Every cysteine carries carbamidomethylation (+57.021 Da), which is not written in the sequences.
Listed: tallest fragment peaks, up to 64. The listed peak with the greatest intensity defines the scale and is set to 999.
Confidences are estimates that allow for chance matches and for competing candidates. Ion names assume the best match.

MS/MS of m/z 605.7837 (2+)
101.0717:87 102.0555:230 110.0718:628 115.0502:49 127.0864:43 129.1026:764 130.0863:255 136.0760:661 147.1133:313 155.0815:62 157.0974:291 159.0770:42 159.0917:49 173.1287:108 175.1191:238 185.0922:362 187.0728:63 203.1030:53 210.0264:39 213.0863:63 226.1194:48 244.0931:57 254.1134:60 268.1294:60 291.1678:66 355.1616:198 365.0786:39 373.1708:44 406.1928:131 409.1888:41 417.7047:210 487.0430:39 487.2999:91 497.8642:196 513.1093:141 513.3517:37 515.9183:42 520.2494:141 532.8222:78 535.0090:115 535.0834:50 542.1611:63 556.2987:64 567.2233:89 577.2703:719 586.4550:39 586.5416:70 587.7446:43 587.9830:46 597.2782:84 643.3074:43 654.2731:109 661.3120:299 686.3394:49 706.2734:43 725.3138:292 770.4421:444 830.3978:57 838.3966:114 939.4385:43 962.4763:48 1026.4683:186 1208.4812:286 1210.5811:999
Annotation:
147.1133 → y1 +K
291.1678 → y3 +GS
406.1928 → y4 +N[Deamidated]
654.2731 → y6 +TM[Oxidation]
725.3138 → y7 +A
838.3966 → y8 +I
939.4385 → y9 +T
1026.4683 → y10 +S
185.0922 → b2 +SP
373.1708 → b4 +ST
129.1026 → y1-18
130.0863 → y1-17
661.3120 → y7-64
962.4763 → y10-64
254.1134 → b3-18
355.1616 → b4-18
157.0974 → a2
597.2782 → p-17^2
First choice: SPSTIATM[Oxidation]N[Deamidated]GSK
P(correct): 0.99
Monoisotopic mass: 1209.5547 Da
Share of listed intensity explained: 35%
Organism: Trypanosoma brucei
Neutral mass: 1209.553 Da

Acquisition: Species sampled: Trypanosoma brucei. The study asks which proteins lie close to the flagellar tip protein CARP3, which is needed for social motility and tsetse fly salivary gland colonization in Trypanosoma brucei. Sample conditions: material: cells; time: bloodstream form. The digesting enzyme was trypsin. Measurements were performed with Q Exactive as the instrument. Fragments with a clear isotope pattern were recalculated as singly charged ions.